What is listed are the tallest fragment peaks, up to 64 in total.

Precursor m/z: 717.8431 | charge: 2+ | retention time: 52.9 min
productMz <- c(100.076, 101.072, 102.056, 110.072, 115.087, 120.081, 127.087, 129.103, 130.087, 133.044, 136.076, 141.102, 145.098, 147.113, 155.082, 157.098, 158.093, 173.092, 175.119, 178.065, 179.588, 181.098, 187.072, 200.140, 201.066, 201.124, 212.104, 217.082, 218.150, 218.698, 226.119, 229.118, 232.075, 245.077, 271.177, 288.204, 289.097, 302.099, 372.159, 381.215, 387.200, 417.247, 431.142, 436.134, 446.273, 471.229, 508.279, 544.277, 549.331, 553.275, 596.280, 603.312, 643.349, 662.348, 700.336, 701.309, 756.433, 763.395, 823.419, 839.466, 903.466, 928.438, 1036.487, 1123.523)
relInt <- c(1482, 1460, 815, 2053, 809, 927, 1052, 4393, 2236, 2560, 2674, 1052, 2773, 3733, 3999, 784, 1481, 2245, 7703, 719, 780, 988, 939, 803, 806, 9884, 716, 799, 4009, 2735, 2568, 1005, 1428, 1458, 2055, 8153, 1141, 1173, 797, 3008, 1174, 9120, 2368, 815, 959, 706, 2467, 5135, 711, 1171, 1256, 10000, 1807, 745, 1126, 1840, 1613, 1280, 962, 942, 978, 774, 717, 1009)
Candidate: ATAC[Carbamidomethyl]QM[Oxidation]LVYYAK, high
PTMs: carbamidomethylation on C4 and oxidation on M6; Share of listed intensity explained: 42%; Source protein: Ran-binding protein 6 (RANBP6, O60518); Position in protein: 687-698; Neutral mass: 1433.672 Da; Order taken from the database: A1-T2, C4-Q5
Interpreted peaks: Q immonium at 101.072, y1-H2O at 129.103, y1-NH3 at 130.087, C(cam) immonium at 133.044, Y immonium at 136.076, a2 at 145.098, y1 at 147.113, b2-H2O at 155.082, b2 at 173.092, y2-H2O at 200.140, y2-NH3 at 201.124, y2 at 218.150, b3-H2O at 226.119, y3 at 381.215, C[Carbamidomethyl]QM[Oxidation] internal at 436.134, y4 at 544.277, y9^2 at 596.280, y5 at 643.349, y6 at 756.433, y7-CH4SO at 839.466, y7 at 903.466

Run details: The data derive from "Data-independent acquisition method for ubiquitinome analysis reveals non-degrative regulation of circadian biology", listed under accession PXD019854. The specimen is from Homo sapiens. Sample conditions: strain: U2OS; material: cells; treatment: MG132 (proteasome inhibitor); dose: 10 µM; time: 4 h; medium: DMEM with 10% fetal bovine serum; extract: diGly (K-ε-GG) antibody enrichment; fraction: pool P1. The peptides result from digestion with trypsin. Peptides were fragmented with HCD and the spectra were recorded on Q Exactive.